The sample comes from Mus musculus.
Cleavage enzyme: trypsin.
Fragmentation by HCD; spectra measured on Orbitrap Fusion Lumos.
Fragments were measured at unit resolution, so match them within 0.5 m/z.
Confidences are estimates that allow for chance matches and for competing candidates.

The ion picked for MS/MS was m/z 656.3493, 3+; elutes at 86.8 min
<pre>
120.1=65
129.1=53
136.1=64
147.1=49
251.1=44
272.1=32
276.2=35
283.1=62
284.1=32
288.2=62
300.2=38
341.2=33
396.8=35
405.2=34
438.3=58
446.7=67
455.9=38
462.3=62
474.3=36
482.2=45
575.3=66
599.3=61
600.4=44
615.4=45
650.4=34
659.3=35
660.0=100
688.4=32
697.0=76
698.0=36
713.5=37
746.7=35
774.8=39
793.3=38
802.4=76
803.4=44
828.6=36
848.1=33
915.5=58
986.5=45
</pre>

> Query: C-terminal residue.
It is lysine (K).

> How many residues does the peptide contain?
17 residues long.

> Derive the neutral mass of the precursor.
1966.026 Da, the result of (m/z minus 1.00728) times 3.

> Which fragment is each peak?
147.1 [y1], 251.1 [b2], 276.2 [y2], 341.2 [b6(2+)], 405.2 [b7(2+)], 455.9 [b8(2+)], 462.3 [y3], 575.3 [y4], 650.4 [p-H2O(3+)], 688.4 [y5], 697.0 [b13(2+)], 802.4 [y6], 803.4 [y6 isotope], 915.5 [y7], 986.5 [y8]

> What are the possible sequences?
IHQSTNQTAALNLLWEK
Confidence: secure, 99%

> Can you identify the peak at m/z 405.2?
That peak, m/z 405.2, is b7(2+): the first 7 residues (IHQSTNQ), charge 2+.